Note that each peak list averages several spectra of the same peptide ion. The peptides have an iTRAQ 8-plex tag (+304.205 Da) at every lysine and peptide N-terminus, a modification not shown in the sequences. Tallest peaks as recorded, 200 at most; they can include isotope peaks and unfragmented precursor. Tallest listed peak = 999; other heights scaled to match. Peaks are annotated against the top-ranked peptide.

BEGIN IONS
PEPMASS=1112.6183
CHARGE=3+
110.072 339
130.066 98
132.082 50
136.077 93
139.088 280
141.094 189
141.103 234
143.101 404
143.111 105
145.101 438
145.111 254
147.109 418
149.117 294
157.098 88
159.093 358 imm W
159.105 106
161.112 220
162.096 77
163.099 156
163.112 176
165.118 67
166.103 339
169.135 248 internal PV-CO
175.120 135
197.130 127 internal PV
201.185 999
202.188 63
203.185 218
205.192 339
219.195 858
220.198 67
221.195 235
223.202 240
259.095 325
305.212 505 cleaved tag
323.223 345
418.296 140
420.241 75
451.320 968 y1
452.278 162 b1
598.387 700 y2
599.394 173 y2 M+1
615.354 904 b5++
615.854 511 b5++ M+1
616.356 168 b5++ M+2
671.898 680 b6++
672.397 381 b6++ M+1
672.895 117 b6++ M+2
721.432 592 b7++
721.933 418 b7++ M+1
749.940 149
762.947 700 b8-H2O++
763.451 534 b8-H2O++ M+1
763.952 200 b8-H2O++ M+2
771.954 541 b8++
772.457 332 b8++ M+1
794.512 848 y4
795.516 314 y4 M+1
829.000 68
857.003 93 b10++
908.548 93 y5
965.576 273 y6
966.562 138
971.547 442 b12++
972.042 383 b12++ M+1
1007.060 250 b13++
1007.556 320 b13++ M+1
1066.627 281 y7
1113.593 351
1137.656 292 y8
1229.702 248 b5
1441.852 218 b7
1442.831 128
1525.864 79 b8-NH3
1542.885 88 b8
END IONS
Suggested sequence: FKETDLVTIGNDAWATGNPVFK - 0.99
PTMs: only the fixed ones
Calculated mass: 3334.8330 Da
Bonds covered: 15 of 21

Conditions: Taxonomy: Escherichia coli. Precursor fragmentation: HCD.